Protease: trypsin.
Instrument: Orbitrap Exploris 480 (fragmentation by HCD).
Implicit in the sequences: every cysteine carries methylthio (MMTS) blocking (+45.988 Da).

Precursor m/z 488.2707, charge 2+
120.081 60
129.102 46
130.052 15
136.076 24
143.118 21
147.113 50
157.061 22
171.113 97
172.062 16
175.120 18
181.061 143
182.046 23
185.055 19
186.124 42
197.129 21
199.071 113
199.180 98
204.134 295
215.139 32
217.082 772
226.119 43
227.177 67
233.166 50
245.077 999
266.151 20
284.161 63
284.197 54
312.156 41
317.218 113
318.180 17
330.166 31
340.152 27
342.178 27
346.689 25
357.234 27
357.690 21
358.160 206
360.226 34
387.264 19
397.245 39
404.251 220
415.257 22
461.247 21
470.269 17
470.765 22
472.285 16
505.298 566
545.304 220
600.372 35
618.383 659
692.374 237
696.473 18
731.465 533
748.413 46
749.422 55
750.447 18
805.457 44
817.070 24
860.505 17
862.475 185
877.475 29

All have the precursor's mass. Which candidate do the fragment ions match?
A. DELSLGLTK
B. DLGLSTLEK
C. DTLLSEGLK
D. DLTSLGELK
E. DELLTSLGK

E

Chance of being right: 99%
Annotated peaks:
b2: 245.077
a2: 217.082
y6: 618.383
y5: 505.298
y7: 731.465
y2: 204.134
y4: 404.251
b3: 358.160
y3: 317.218
internal LL-CO: 199.180
internal LG: 171.113
internal LL: 227.177
y1: 147.113
y1-H2O: 129.102
y2-H2O: 186.124
y6-H2O: 600.372
internal LT: 215.139
a3: 330.166
y7-H2O²⁺: 357.234
b3-H2O: 340.152
internal LLTS: 415.257
internal LT-H2O: 197.129
internal LG-CO: 143.118
y8: 860.505